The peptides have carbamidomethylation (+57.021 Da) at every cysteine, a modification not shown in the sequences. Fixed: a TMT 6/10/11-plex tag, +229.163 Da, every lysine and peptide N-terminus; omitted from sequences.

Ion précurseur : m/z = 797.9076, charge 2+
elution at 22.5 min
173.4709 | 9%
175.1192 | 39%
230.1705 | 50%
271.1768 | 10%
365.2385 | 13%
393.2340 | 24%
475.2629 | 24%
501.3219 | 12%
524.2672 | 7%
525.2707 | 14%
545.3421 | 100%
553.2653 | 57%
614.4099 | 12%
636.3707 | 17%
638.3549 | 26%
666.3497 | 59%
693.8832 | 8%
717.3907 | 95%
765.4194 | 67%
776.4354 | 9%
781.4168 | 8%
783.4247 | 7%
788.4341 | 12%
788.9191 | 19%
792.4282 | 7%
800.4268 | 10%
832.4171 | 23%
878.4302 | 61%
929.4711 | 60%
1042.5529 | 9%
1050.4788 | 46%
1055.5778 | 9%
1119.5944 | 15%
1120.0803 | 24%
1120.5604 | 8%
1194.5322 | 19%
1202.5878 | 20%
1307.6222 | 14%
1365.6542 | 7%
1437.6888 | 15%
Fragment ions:
- 175.1192: y1+
- 230.1705: intact tag
- 271.1768: y2-NH3+
- 365.2385: a1+
- 393.2340: b1+
- 525.2707: a2+
- 545.3421: y5+
- 553.2653: b2+
- 638.3549: a3+
- 666.3497: b3+
- 717.3907: y7+
- 832.4171: y8+
- 878.4302: b5+
- 929.4711: y9+
- 1042.5529: y10+
- 1050.4788: b7+
- 1194.5322: b9+
- 1202.5878: y11+
- 1307.6222: b10+
Candidates, best first:
#1 YCLPN(deam)GDSGIIR 99%
Modified residues: deamidation on N5
Chemical formula: C66[13C]4H112N17[15N]O22S
Monoisotopic mass: 1593.8024 Da
Mass error: -1.1 ppm
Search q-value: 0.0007
Protein match: Coatomer subunit alpha (CHLRE_13g565850v5, A0A2K3CZA0)
Position in protein: 554-565
Taxon: Chlamydomonas reinhardtii
Neutral mass: 1593.801 Da
Residues the ladder does not order: G6-D7, S8-G9

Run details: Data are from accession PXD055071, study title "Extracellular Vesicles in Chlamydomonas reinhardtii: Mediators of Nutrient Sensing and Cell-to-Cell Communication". Organism: Chlamydomonas reinhardtii. Recorded for this sample: material: extracellular vesicles from culture medium. The proteins underwent trypsin digestion. The measurements used Orbitrap Fusion as the mass spectrometer and HCD for fragmentation.